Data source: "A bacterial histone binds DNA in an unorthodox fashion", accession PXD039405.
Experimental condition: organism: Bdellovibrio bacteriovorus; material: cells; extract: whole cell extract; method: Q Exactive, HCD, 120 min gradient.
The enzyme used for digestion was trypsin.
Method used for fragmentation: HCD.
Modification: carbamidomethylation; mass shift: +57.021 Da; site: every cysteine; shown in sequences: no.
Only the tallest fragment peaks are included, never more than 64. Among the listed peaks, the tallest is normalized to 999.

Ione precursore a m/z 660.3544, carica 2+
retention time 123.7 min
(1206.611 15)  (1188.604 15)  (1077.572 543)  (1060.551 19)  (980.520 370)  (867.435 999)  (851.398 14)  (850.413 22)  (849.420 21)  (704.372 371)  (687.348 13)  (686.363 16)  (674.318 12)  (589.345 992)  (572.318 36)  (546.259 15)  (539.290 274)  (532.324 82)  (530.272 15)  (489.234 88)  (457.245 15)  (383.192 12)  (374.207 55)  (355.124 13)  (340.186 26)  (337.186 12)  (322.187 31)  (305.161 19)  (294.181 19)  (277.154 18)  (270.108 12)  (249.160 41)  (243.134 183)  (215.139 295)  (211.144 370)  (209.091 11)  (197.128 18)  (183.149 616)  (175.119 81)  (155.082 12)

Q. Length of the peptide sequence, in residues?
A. The peptide has 11 residues.

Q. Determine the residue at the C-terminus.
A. R = arginine.

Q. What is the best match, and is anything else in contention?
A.
1. IEPLYDGPLFR, probability 99%

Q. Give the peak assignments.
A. 155.082 (internal GP), 175.119 (y1), 183.149 (internal PL-CO), 211.144 (internal PL), 215.139 (a2), 243.134 (b2), 249.160 (internal LY-CO), 270.108 (internal DGP), 277.154 (internal LY), 305.161 (y2-NH3), 322.187 (y2), 340.186 (b3), 374.207 (internal PLY), 383.192 (internal DGPL), 489.234 (internal PLYD), 532.324 (y4), 539.290 (y9^2), 546.259 (internal PLYDG), 572.318 (y5-NH3), 589.345 (y5), 686.363 (y6-H2O), 687.348 (y6-NH3), 704.372 (y6), 849.420 (y7-H2O), 850.413 (y7-NH3), 867.435 (y7), 980.520 (y8), 1060.551 (y9-NH3), 1077.572 (y9), 1188.604 (y10-H2O), 1206.611 (y10)

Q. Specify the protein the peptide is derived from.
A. Glutamate dehydrogenase (AZI87_10135, A0A162H2T4, Bdellovibrio bacteriovorus), residues 5 to 15 (shared; other genes: 3).

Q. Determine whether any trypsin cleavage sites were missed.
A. No missed sites.